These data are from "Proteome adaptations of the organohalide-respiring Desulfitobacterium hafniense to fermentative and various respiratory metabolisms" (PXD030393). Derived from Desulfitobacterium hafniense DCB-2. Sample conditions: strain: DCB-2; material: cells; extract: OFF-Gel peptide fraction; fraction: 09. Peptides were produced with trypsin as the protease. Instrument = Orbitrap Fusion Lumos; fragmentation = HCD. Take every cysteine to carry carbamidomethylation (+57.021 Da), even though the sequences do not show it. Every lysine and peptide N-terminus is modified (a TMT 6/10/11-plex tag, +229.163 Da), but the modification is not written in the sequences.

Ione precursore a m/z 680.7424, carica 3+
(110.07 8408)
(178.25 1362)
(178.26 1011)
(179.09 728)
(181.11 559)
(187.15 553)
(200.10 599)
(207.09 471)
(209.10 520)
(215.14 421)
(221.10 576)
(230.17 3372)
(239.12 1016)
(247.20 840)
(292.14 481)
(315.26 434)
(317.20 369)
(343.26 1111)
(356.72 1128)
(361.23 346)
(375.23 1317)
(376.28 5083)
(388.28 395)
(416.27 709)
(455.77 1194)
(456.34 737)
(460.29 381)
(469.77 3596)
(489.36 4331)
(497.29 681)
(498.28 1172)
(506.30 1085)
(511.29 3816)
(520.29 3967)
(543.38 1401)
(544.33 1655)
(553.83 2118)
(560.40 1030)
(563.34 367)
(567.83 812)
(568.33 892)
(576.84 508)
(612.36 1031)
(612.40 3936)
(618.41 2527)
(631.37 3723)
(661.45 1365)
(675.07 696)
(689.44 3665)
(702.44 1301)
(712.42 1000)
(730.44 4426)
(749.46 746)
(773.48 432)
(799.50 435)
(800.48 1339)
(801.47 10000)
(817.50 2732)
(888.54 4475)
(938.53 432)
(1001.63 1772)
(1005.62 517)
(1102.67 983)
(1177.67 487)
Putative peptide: SVQSVAHTIAQAELK [secure]
Mods: only the fixed ones
Precursor mass error: +13.4 ppm
Explained intensity: 76%
Backbone bonds with an ion: 14 of 14
Organism: Desulfitobacterium hafniense
Measured neutral mass: 2039.205 Da
Marked peaks:
| m/z | ion |
|---|---|
| 110.07 | imm H |
| 181.11 | int AH-CO |
| 187.15 | int TI-CO |
| 200.10 | int AQ |
| 209.10 | int AH |
| 215.14 | int TI |
| 221.10 | int HT-H2O |
| 230.17 | whole tag |
| 239.12 | int HT |
| 317.20 | b1 |
| 376.28 | y1 |
| 388.28 | a2 |
| 416.27 | b2 |
| 469.77 | b7++ |
| 489.36 | y2 |
| 511.29 | b8-H2O++ |
| 520.29 | b8++ |
| 544.33 | b3 |
| 567.83 | b9-H2O++ |
| 568.33 | b9-H2O++ 13C |
| 576.84 | b9++ |
| 612.36 | b10++ |
| 618.41 | y3 |
| 631.37 | b4 |
| 675.07 | precursor-NH3+++ |
| 689.44 | y4 |
| 702.44 | a5 |
| 712.42 | b5-H2O |
| 730.44 | b5 |
| 773.48 | a6 |
| 799.50 | y5-H2O |
| 800.48 | y5-NH3 |
| 801.47 | b6 |
| 817.50 | y5 |
| 888.54 | y6 |
| 938.53 | b7 |
| 1001.63 | y7 |
| 1102.67 | y8 |